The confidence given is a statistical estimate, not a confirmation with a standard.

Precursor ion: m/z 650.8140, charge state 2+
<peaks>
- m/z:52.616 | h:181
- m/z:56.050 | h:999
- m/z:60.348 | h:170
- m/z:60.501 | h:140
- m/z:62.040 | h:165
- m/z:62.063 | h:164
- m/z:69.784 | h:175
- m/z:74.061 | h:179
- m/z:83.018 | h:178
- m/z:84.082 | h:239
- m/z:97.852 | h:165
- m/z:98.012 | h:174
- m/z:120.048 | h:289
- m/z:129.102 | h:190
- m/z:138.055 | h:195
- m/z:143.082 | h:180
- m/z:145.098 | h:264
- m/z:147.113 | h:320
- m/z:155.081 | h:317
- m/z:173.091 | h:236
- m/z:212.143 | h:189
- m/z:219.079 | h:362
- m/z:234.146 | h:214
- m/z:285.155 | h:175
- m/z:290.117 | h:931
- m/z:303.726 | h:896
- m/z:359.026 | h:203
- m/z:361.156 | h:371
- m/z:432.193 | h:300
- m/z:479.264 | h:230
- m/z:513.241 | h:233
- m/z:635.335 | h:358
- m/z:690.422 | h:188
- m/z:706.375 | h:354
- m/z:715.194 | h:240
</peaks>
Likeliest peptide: AAM[Oxidation]AAYATATQSK (99%)
Elemental formula: C54H89N15O20S | Calculated monoisotopic mass: 1299.6129 Da | Precursor mass error: +0.4 ppm | Matched intensity: 36% | Backbone bonds with an ion: 8 of 12 | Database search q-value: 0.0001 | Protein match: Gram-positive cocci surface proteins LPxTG domain-containing protein (R53137_KAKDMLNK_01483, A0ABM9N162) | Species: Fructobacillus tropaeoli | Observed mass: 1299.613 Da | Stretches of unproven order: T8-Q11
What each peak is: 74.061 = imm. T | 84.082 = imm. K-NH3 | 129.102 = y1-H2O+ | 143.082 = b2+ | 147.113 = y1+ | 234.146 = y2+ | 290.117 = b3+ | 361.156 = b4+ | 432.193 = b5+ | 635.335 = y6+ | 706.375 = y7+

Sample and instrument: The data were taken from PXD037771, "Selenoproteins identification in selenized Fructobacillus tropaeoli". Sample from Fructobacillus tropaeoli. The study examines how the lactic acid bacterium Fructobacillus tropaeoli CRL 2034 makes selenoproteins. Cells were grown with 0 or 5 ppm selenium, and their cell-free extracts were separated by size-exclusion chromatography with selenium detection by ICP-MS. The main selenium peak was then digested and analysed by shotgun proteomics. Experimental condition: strain: CRL 2034; material: cell-free extract; medium: MRSf; time: 24 h growth; extract: size-exclusion chromatography selenium peak fraction, trypsin digest. Digestion: trypsin. Instrument: Q Exactive HF; fragmentation: HCD.